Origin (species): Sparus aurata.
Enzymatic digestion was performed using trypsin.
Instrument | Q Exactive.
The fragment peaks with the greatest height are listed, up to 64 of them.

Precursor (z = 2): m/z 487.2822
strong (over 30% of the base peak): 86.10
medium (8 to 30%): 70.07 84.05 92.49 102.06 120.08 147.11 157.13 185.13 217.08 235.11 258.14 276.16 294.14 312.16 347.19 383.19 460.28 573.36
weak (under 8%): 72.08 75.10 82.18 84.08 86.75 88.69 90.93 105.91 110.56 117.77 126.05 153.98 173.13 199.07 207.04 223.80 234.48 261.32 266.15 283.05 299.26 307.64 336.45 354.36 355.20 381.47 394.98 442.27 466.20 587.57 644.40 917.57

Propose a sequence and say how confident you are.
ESLAILAEK - 99%

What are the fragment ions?
imm(E-H2O) 84.05, imm(K-NH3) 84.08, imm(L/I) 86.10, a1+ 102.06, y1+ 147.11, LA-CO internal 157.13, LA internal 185.13, b2-H2O+ 199.07, b2+ 217.08, y2-H2O+ 258.14, y2+ 276.16, b3-H2O+ 312.16, y3+ 347.19, b4-H2O+ 383.19, y4-H2O+ 442.27, y4+ 460.28, y5+ 573.36, y6+ 644.40

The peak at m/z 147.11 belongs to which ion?
It is y1+ at m/z 147.11: the last residue (K), charge 1+.

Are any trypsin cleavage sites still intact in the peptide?
None were missed.

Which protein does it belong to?
Alanine--glyoxylate aminotransferase (AGXT, A0A671UVS9), residues 371 to 379.